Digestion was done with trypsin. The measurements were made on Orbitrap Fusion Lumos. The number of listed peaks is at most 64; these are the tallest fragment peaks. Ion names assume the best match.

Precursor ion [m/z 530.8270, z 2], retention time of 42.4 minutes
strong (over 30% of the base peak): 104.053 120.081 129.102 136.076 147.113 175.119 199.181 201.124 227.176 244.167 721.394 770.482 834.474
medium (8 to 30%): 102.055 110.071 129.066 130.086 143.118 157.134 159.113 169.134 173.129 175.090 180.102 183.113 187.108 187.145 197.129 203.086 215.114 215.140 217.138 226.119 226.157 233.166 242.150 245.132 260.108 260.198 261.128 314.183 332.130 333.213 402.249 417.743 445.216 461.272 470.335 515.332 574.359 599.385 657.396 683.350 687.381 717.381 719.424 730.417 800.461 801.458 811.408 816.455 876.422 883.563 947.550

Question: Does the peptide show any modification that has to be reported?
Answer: Yes, specifically oxidation on M4.

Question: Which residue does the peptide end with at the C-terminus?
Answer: K, lysine.

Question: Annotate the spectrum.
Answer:
104.053,imm(M)
129.102,y1-H2O
130.086,y1-NH3
147.113,y1
199.181,a2
227.176,b2
333.213,y3
417.743,y7++
461.272,y4
574.359,y5
657.396,y6-CH4SO
721.394,y6
770.482,y7-CH4SO
816.455,y7-H2O
834.474,y7
883.563,y8-CH4SO
947.550,y8

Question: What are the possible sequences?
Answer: LLLM[+15.9949]LQSVK
Est. probability: 0.99

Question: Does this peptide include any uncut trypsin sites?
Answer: Zero.

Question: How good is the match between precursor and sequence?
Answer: The calculated m/z comes out at 530.8254, for an error of +3.1 ppm.

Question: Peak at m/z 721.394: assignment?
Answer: Peak m/z 721.394 -> y6: the last 6 residues (MLQSVK), charge 1+.